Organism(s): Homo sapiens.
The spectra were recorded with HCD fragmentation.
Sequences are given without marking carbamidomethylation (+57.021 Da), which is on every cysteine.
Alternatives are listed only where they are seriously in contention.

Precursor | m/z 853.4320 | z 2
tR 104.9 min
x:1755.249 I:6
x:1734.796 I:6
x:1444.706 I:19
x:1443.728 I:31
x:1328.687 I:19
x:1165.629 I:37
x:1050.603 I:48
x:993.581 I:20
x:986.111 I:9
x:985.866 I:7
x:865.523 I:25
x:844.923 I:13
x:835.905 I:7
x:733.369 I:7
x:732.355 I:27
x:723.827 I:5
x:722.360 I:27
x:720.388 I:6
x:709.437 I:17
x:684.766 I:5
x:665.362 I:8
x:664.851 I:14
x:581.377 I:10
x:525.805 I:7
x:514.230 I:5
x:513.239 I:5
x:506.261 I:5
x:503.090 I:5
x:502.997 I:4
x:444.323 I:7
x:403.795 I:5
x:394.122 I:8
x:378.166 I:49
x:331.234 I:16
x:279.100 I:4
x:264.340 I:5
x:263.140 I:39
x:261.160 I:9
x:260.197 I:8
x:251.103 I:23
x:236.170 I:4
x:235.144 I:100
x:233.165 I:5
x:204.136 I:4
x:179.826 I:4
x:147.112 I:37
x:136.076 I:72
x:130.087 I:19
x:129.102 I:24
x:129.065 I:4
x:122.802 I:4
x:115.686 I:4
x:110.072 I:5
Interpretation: YVDYN[Deamidated]GGAGVQHIALK [99%]
PTMs: deamidation on N5
Calculated monoisotopic mass: 1704.8471 Da
Share of listed intensity explained: 80%
Backbone bonds with an ion: 12 of 15
Organism: Homo sapiens
Neutral mass: 1704.849 Da
Assignments: y(1) at 147.112; y(2) at 260.197; y(3) at 331.234; y(4) at 444.323; y(5) at 581.377; y(6) at 709.437; y(8) at 865.523; y(10) at 993.581; y(11) at 1050.603; y(11)(2+) at 525.805; y(12) at 1165.629; y(13) at 1328.687; y(13)(2+) at 664.851; y(14) at 1443.728; y(14)(2+) at 722.360; b(2) at 263.140; b(3) at 378.166; b(14)(2+) at 723.827; y(1)-H2O at 129.102; y(1)-NH3 at 130.087; a(2) at 235.144; parent-NH3(2+) at 844.923; GA internal at 129.065; DY-CO internal at 251.103; DY internal at 279.100; DYN[Deamidated] internal at 394.122; imm H at 110.072; imm Y at 136.076